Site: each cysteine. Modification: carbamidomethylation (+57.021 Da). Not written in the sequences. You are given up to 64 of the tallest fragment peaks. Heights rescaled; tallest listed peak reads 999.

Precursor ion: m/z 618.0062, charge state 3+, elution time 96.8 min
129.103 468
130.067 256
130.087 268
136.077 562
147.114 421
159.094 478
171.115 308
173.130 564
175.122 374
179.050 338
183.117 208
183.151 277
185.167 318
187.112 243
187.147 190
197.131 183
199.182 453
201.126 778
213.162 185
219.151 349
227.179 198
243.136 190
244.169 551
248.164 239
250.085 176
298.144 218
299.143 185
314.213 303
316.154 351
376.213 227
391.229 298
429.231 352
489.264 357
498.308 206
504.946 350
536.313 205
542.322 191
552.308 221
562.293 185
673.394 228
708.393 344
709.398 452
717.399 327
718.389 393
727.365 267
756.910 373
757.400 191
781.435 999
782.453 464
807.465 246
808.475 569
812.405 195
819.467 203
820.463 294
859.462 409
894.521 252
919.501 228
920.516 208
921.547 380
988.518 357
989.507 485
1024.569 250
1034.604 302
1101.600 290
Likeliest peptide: EPLPSNILEWHYVVR (fairly high)
Modified residues: none | Chemical formula: C87H130N22O23 | Calculated monoisotopic mass: 1850.9679 Da | Matched intensity: 19% | Backbone bonds with an ion: 8 of 14 | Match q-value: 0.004 | Termini: one end was not made by the enzyme
Peak identities: 175.122 y1 | 536.313 y4 | 673.394 y5 | 859.462 y6 | 988.518 y7 | 1101.600 y8 | 708.393 y11++ | 756.910 y12++ | 504.946 y12+++ | 136.077 imm(Y) | 159.094 imm(W)

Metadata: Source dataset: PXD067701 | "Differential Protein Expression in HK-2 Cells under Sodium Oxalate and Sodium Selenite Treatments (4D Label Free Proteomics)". The sample under study is from Homo sapiens. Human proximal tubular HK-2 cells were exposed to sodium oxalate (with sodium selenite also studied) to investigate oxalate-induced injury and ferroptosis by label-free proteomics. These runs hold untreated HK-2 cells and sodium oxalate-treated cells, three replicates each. Recorded for this sample: strain: HK-2; material: cells; treatment: sodium oxalate. Peptides were produced with trypsin as the protease. These are HCD spectra acquired on Q Exactive.